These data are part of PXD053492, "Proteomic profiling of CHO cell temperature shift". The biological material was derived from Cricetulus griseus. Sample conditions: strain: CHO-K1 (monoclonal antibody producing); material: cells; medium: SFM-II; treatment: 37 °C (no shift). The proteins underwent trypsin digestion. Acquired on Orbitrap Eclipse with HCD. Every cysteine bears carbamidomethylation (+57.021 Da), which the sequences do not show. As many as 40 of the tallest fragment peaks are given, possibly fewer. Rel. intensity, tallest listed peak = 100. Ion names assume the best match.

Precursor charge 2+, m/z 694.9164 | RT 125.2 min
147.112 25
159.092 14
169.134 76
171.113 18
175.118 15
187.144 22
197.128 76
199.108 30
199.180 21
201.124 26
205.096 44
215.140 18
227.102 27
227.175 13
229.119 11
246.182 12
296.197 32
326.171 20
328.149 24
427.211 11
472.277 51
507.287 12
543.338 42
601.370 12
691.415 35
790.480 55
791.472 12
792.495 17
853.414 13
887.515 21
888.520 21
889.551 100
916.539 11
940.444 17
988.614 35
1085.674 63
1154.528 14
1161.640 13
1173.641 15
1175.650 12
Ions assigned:
| m/z | ion |
|---|---|
| 147.11 | y1 |
| 205.10 | b2 |
| 296.20 | internal-VPV |
| 507.29 | y4 |
| 543.34 | y10^2 |
| 691.42 | y6 |
| 790.48 | y7 |
| 889.55 | y8 |
| 988.61 | y9 |
| 1085.67 | y10 |
Proposed sequence: FGVPVVVALNVFK
Assignment confidence: confident, 99%
Chemical formula: C69H109N15O15; Calculated monoisotopic mass: 1387.8228 Da; Organism: Cricetulus griseus; Measured neutral mass: 1387.818 Da; Peptide ends: one end was not made by the enzyme; Order not shown by the fragments: F1-G2, A8-L9, N10-F12